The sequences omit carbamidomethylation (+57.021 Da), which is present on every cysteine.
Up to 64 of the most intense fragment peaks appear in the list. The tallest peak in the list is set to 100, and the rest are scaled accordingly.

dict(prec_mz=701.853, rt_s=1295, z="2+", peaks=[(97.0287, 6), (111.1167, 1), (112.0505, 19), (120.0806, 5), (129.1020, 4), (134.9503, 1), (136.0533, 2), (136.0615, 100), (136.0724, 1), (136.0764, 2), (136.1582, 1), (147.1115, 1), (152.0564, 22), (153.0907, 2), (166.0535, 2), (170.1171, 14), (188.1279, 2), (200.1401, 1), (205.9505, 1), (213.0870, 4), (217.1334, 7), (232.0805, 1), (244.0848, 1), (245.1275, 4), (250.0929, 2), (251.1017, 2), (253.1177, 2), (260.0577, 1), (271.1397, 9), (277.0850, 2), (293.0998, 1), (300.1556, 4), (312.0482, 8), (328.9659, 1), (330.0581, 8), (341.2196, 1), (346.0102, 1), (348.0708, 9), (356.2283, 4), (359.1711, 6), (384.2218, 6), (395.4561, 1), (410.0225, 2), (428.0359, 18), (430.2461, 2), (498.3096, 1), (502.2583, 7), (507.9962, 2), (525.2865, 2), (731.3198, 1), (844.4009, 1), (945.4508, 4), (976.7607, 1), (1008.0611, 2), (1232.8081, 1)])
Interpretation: PFNVTLDNPGSNK - probable
PTMs: none | Chemical formula: C61H95N17O21 | Monoisotopic mass: 1401.6888 Da | Matched intensity: 13% | Bonds covered: 7 of 12 | Protein match: Uncharacterized protein (CCNA_03557, A0A0H3CBW5) | Protein positions: 134-146
Labelled peaks:
120.08	immonium F
129.10	y1-H2O
147.11	y1
217.13	a2
245.13	b2
359.17	b3
502.26	y5
731.32	y7
844.40	y8
945.45	y9

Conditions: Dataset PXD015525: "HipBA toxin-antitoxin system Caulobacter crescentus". Sample: Caulobacter vibrioides NA1000. Sample details: strain: NA1000; material: cells; genotype: wild type; time: exponential phase; medium: PYE; extract: SCX fraction, IMAC phosphopeptide enrichment. The digesting enzyme was trypsin. These are HCD spectra acquired on Q Exactive.